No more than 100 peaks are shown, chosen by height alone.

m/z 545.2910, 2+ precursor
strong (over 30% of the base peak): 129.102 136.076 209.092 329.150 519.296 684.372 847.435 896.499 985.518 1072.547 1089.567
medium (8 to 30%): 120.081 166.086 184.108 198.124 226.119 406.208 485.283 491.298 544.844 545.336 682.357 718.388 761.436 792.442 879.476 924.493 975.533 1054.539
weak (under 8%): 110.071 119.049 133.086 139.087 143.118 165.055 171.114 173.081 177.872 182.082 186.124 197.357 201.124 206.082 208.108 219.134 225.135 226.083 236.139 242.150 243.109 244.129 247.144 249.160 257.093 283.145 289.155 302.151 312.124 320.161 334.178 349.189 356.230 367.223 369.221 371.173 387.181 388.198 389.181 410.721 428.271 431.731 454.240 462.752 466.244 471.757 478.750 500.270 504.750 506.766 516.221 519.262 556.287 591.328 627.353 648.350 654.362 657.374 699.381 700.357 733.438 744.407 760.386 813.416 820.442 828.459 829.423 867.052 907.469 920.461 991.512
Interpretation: NKYGKGIYF
Estimated confidence: 99%
Mods: none | Theoretical neutral mass: 1088.5655 Da | Cleavages seen: 8 of 8 | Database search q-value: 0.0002 | Protein: Zinc finger CCCH-type antiviral protein 1 (ZC3HAV1, Q7Z2W4) | Residues: 812-820 | Protein's organism: Homo sapiens | Observed mass: 1088.567 Da | Order not shown by the fragments: none
Identified fragments: 166.086 y(1); 329.150 y(2); 627.353 y(5); 684.372 y(6); 847.435 y(7); 975.533 y(8); 406.208 b(3); 591.328 b(5); 648.350 b(6); 761.436 b(7); 924.493 b(8); 462.752 b(8)(2+); 334.178 y(6)-17(2+); 225.135 b(2)-18; 226.119 b(2)-17; 388.198 b(3)-18; 389.181 b(3)-17; 744.407 b(7)-17; 907.469 b(8)-17; 454.240 b(8)-17(2+); 733.438 a(7); 896.499 a(8); 349.189 internal KYG; 356.230 internal GKGI; 120.081 imm F; 136.076 imm Y

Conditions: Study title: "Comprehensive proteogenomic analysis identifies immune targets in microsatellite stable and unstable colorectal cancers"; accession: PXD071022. Organism of origin: Homo sapiens. Sample conditions: material: primary tumor tissue (colon); clinical group: colorectal adenocarcinoma; extract: HLA class I peptides (W6/32 immunoprecipitation). These are peptides measured without any protease digest. Recorded on Orbitrap Ascend.